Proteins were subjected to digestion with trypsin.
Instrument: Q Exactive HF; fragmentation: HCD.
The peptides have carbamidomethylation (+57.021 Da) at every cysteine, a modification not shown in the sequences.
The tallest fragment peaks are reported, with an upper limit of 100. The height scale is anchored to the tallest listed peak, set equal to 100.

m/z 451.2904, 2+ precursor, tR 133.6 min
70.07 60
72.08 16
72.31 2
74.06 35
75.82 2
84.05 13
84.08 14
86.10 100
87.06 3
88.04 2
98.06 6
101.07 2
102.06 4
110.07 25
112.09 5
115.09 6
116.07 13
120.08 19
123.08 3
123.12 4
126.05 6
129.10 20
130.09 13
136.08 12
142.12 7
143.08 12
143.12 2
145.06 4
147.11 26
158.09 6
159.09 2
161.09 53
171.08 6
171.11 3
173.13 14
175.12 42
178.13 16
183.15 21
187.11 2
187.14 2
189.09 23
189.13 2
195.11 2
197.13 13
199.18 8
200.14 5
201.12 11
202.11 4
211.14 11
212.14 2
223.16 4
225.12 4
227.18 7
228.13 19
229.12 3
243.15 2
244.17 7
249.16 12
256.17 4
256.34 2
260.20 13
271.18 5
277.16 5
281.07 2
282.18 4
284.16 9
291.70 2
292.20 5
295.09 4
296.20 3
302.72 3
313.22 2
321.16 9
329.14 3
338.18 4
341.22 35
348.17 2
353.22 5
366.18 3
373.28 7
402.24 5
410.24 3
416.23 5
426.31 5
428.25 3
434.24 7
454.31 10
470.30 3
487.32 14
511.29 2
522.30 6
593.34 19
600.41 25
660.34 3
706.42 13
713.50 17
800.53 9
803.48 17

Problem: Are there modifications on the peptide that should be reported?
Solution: No, none.

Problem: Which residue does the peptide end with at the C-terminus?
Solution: Lysine, i.e. K.

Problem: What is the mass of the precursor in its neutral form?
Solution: A neutral mass of 900.566 Da follows from (m/z − 1.00728) × 2.

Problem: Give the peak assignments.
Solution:
147.11  y1+ +K
260.20  y2+ +L
373.28  y3+ +L
487.32  y4+ +N
244.17  y4++
600.41  y5+ +L
713.50  y6+ +L
800.53  y7+ +S
189.09  b2+ +TS
129.10  y1-H2O+
130.09  y1-NH3+
470.30  y4-NH3+
292.20  y5-NH3++
171.08  b2-H2O+
284.16  b3-H2O+
511.29  b5-H2O+
74.06  a1+
161.09  a2+
341.22  int LLN
428.25  int SLLN
454.31  int LLNL
84.08  Imm-K-NH3
86.10  Imm-L/I
87.06  Imm-N

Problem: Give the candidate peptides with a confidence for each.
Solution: TSLLNLLK, 90%; alternatively TSLNILIK, 10%

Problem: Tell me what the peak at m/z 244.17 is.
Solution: At m/z 244.17 the ion is y4++, which denotes the last 4 residues (NLLK), charge 2+.

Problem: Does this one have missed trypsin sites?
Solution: No.

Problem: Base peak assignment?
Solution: Peak m/z 86.10 -> Imm-L/I: the immonium ion of leucine or isoleucine.

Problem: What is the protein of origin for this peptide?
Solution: Domain of unknown function WSN domain-containing protein (CELE_M162.7, H2L2I7, Caenorhabditis elegans), residues 201 to 208.